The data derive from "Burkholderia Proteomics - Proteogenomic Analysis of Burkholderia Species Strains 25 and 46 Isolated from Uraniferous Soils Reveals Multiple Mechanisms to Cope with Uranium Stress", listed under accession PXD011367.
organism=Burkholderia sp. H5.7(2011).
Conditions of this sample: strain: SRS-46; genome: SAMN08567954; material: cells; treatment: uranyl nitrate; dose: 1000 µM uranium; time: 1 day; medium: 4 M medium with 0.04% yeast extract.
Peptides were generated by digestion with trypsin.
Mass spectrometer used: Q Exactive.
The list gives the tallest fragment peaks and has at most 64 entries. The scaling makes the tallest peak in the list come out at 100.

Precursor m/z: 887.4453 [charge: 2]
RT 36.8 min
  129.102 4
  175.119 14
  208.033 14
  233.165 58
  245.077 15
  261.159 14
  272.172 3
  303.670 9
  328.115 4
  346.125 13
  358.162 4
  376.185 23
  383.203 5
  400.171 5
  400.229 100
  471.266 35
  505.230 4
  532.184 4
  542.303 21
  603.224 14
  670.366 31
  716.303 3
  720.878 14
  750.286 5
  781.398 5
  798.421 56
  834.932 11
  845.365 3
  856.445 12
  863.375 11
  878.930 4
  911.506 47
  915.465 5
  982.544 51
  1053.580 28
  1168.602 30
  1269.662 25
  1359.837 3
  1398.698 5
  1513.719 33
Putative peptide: FIDETDAAIQQAAPGAR
Est. probability: 99%
Other contenders: n/a
PTMs: none; Monoisotopic mass: 1772.8693 Da; Error: +3.8 ppm; Intensity explained: 86%; Backbone bonds with an ion: 13 of 16; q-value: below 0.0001
Ions assigned:
  175.119 y1
  233.165 a2
  245.077 int(DE)
  261.159 b2
  328.115 int(DET-H2O)
  346.125 int(DET)
  358.162 int(IDE)
  376.185 b3
  383.203 y4-NH3
  400.229 y4
  471.266 y5
  505.230 b4
  542.303 y6
  670.366 y7
  781.398 y8-NH3
  798.421 y8
  845.365 b8-H2O
  863.375 b8
  878.930 prec-NH3 2+
  911.506 y9
  982.544 y10
  1053.580 y11
  1168.602 y12
  1269.662 y13
  1398.698 y14
  1513.719 y15